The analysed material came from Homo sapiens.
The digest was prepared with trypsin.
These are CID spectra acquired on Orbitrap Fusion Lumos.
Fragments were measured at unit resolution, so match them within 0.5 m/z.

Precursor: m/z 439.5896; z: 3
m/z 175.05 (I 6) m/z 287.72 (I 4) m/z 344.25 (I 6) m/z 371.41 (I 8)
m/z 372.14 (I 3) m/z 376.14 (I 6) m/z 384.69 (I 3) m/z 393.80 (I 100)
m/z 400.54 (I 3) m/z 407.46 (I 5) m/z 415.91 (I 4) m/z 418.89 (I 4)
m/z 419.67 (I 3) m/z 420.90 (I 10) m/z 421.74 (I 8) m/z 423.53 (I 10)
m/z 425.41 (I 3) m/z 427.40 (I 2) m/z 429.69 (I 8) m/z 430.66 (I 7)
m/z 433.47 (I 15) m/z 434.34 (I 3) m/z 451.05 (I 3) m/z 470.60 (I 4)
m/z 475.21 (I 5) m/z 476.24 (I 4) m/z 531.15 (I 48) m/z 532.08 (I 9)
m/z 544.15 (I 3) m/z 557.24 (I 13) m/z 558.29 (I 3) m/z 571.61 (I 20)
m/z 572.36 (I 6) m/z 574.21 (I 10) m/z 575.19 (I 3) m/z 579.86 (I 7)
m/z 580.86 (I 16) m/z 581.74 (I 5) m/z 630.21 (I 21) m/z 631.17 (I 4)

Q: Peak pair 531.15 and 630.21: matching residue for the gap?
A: With a residue mass of 99.07, valine (V) matches the gap of 99.06.

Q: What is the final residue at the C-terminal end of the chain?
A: R = arginine.

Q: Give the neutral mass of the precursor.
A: Subtract 1.00728 from the m/z and multiply the result by 3: 1315.747 Da.

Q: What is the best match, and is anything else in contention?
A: (tmt)-GEDVLGSVRR 99%

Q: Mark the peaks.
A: 175.05 [y(1)+], 287.72 [y(5)++], 372.14 [b(5)++], 393.80 [y(7)++], 433.47 [prec-H2O+++], 531.15 [b(3)+], 532.08 [b(3)+ isotope], 557.24 [y(5)-NH3+], 558.29 [y(5)-NH3+ isotope], 571.61 [b(9)++], 574.21 [y(5)+], 575.19 [y(5)+ isotope], 630.21 [b(4)+], 631.17 [b(4)+ isotope]

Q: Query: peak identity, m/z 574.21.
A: Ion: y(5)+. m/z: 574.21. Corresponds to the last 5 residues (GSVRR), charge 1+.

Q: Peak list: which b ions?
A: b3, b4, b5 and b9.

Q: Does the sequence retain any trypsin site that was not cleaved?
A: The peptide has 1, after R9.

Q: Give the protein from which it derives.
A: Methionine--tRNA ligase, cytoplasmic (MARS1, P56192), residues 110 to 119.